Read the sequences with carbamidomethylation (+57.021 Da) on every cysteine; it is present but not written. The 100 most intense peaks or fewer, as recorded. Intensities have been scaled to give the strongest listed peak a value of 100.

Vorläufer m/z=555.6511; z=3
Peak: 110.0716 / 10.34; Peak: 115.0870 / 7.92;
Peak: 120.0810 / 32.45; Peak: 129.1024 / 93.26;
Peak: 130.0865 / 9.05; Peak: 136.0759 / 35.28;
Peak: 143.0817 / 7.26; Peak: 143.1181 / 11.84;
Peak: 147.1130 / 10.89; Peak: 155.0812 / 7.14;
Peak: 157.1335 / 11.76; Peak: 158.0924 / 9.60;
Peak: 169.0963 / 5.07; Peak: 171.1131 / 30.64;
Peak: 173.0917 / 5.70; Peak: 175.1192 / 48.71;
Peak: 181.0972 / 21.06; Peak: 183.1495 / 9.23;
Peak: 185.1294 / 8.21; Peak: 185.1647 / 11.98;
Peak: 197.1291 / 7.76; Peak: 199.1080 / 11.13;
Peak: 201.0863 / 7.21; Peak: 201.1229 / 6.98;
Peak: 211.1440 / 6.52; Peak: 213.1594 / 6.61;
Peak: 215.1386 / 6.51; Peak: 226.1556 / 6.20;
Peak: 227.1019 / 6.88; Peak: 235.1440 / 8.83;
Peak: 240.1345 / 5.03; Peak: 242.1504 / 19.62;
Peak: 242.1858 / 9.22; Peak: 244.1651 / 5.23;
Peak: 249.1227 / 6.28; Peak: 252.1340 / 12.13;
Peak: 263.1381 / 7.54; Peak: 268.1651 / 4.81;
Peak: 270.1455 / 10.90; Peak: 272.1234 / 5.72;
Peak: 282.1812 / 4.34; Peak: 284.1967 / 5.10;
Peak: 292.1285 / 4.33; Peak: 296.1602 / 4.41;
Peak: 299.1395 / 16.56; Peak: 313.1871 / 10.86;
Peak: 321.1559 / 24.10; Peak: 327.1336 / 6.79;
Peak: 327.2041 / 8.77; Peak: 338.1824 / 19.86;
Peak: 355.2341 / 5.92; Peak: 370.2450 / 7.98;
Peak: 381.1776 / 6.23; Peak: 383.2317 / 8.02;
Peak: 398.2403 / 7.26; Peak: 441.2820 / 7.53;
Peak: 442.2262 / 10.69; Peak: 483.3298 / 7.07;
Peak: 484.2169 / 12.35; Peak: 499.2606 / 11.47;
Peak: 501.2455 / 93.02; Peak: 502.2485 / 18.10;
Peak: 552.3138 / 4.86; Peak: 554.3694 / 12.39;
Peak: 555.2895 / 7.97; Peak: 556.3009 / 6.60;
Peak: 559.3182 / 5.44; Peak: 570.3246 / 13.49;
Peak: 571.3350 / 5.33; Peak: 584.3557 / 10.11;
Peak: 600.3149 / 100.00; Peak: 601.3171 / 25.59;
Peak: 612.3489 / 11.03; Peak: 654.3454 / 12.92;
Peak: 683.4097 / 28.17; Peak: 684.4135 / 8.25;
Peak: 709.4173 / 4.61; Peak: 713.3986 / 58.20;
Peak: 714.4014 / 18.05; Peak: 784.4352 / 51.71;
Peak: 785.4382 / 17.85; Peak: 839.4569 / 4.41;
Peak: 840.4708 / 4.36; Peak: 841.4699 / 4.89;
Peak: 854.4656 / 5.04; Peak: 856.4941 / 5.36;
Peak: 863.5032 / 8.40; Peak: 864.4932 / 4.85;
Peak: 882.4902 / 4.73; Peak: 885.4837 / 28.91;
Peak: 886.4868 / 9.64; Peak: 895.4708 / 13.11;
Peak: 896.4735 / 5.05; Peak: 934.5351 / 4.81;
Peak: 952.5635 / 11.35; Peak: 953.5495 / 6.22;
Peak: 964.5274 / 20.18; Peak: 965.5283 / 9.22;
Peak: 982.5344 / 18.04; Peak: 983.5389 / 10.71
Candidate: LKGLAAEPTALVYYR (prob. 98%)
Monoisotopic mass: 1663.9297 Da | Observed mass: 1663.931 Da | Order not fixed by the main ion series: L1-K2, G3-A5, A6-E7
Annotated peaks:
175.12: y1
338.18: y2
501.25: y3
600.31: y4
713.40: y5
784.44: y6
885.48: y7
982.53: y8
242.19: b2
483.33: b5
683.41: b7
158.09: y1-NH3
321.16: y2-NH3
484.22: y3-NH3
964.53: y8-H2O
282.18: b3-NH3
863.50: b9-H2O
934.54: b10-H2O
115.09: int AA-CO
143.08: int AA
143.12: int GL-CO
155.08: int TA-H2O
157.13: int LA-CO
171.11: int GL
173.09: int TA
181.10: int PT-H2O
185.13: int LA
185.16: int LV-CO
199.11: int PT
201.09: int AE
213.16: int LV
227.10: int EP
235.14: int VY-CO
242.15: int GLA
252.13: int PTA-H2O
263.14: int VY
270.15: int PTA
272.12: int AAE
284.20: int ALV
299.14: int YY-CO
313.19: int GLAA
327.13: int YY
370.25: int KGLA
383.23: int PTAL
136.08: imm Y
502.25: y3 13C
601.32: y4 13C
684.41: b7 13C
714.40: y5 13C
785.44: y6 13C
886.49: y7 13C
965.53: y8-H2O 13C
983.54: y8 13C

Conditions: Sample conditions: run type: standard. The fragments were produced by HCD. Material: synthetic peptides.